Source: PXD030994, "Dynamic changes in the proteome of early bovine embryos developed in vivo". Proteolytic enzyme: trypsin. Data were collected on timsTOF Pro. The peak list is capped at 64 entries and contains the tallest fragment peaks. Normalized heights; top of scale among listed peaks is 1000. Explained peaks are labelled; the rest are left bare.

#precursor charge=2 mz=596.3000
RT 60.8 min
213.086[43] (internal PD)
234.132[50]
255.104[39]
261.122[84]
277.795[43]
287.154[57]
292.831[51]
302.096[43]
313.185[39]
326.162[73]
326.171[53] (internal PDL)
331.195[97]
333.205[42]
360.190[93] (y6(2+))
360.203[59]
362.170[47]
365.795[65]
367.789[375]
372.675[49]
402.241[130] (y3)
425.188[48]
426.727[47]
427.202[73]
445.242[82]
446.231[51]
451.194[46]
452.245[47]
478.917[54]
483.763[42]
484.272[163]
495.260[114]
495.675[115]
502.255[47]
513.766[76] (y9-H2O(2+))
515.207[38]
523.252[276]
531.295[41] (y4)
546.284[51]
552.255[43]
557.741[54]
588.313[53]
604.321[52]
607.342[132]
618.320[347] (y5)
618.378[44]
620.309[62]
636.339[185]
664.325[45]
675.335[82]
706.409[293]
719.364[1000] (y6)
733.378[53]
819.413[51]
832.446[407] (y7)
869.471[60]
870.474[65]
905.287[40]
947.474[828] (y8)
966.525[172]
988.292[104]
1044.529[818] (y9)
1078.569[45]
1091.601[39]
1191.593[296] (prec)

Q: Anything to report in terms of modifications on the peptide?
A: None to report.

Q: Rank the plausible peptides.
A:
  FPDLTSELNR [0.99]

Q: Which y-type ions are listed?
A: y3, y4, y5, y6, y7, y8 and y9.

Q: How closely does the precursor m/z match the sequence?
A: Error -6.5 ppm vs. calculated m/z 596.3039.